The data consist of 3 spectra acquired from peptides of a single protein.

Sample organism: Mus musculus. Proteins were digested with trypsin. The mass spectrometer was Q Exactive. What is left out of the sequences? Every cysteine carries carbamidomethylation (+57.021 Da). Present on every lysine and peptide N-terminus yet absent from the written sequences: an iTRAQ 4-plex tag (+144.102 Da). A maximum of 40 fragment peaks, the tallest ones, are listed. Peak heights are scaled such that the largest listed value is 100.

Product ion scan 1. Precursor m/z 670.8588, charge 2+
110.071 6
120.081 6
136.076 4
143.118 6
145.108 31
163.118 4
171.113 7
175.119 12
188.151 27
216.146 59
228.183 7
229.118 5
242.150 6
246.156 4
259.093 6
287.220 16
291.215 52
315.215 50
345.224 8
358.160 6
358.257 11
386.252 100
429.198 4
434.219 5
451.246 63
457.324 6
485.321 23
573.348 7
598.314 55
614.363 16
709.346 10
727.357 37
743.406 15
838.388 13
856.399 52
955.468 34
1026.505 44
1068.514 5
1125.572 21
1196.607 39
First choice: AVAVEEFCK (99%)
Peak identities:
F immonium: 120.081
int. VA-CO: 143.118
cleaved tag: 145.108
int. VA: 171.113
a1: 188.151
b1: 216.146
int. VE: 229.118
int. EE: 259.093
a2: 287.220
y1: 291.215
b2: 315.215
int. VEE: 358.160
a3: 358.257
b3: 386.252
int. AVEE: 429.198
y2-NH3: 434.219
y2: 451.246
a4: 457.324
b4: 485.321
y3: 598.314
b5: 614.363
y4-H2O: 709.346
y4: 727.357
b6: 743.406
y5-H2O: 838.388
y5: 856.399
y6: 955.468
y7: 1026.505
y8: 1125.572

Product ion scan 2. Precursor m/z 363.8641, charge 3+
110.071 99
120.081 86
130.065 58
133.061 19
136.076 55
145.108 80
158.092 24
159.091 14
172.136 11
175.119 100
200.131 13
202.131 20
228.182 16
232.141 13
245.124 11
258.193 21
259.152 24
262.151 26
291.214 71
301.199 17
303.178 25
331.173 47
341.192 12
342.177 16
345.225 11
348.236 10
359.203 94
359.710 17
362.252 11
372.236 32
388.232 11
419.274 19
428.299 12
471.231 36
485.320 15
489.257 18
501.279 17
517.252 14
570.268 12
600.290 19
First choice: GEWTLPSR (99%)
Peak identities:
cleaved tag: 145.108
y1-NH3: 158.092
W immonium: 159.091
y1: 175.119
b1: 202.131
y2-NH3: 245.124
y2: 262.151
a2: 303.178
b2: 331.173
y3-H2O: 341.192
y3-NH3: 342.177
y3: 359.203
a3: 489.257
b3: 517.252
b4-H2O: 600.290

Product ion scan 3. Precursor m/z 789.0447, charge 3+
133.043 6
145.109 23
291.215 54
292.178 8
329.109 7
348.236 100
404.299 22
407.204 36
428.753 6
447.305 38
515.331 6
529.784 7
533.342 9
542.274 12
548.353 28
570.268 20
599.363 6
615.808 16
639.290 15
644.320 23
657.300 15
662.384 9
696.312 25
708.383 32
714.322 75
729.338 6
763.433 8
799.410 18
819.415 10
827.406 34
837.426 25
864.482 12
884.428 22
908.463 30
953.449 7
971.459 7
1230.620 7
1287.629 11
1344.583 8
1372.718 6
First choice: FDYSGIGSSDGNLAECTVGK (99%)
Peak identities:
C(cam) immonium: 133.043
cleaved tag: 145.109
y1: 291.215
b1: 292.178
y2: 348.236
b2: 407.204
y3: 447.305
a3: 542.274
y4: 548.353
b3: 570.268
b4-H2O: 639.290
b4: 657.300
b5-H2O: 696.312
y5: 708.383
b5: 714.322
a6: 799.410
y6-H2O: 819.415
b6: 827.406
y6: 837.426
b7: 884.428
y7: 908.463
b8-H2O: 953.449
b8: 971.459
b12: 1344.583

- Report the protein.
  Palmitoyl-protein thioesterase ABHD10, mitochondrial (Abhd10, Q6PE15).

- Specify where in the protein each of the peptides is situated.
  AVAVEEFCK (84-92), FDYSGIGSSDGNLAECTVGK (101-120), GEWTLPSR (192-199).

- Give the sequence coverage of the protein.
  37 of 297 residues covered (12%).